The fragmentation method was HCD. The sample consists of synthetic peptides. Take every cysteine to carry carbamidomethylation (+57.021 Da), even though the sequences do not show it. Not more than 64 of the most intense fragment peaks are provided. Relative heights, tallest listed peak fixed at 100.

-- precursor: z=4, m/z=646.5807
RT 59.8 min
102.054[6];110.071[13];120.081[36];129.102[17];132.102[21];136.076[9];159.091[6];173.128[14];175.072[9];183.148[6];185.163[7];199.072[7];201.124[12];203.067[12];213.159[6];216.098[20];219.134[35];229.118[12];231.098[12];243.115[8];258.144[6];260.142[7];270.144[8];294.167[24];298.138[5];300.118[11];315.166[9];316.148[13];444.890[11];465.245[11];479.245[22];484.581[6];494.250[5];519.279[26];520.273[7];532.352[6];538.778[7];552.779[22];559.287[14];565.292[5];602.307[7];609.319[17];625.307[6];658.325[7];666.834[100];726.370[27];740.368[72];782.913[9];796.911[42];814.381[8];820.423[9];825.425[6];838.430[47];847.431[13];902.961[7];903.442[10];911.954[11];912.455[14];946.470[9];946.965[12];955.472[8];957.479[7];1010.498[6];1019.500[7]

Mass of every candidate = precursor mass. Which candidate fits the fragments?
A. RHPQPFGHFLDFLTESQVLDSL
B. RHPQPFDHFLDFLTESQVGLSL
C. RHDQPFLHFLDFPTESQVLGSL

It is A, RHPQPFGHFLDFLTESQVLDSL.

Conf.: confident, 99%
Peak annotations:
  132.102 y1
  219.134 y2
  294.167 b2
  519.279 b4
  260.142 b4^2
  820.423 b7
  957.479 b8
  479.245 b8^2
  552.779 b9^2
  609.319 b10^2
  666.834 b11^2
  444.890 b11^3
  740.368 b12^2
  796.911 b13^2
  847.431 b14^2
  565.292 b14^3
  911.954 b15^2
  955.472 b16^2
  1019.500 b17^2
  201.124 y2-18
  316.148 y3-18
  658.325 b11-17^2
  838.430 b14-18^2
  903.442 b15-17^2
  946.470 b16-18^2
  946.965 b16-17^2
  1010.498 b17-18^2
  175.072 internal DS-28
  185.163 internal VL-28
  203.067 internal DS
  213.159 internal VL
  216.098 internal SQ
  229.118 internal LD
  231.098 internal TE
  315.166 internal SQV
  102.054 imm. E
  110.071 imm. H
  120.081 imm. F
  912.455 b15^2 M+1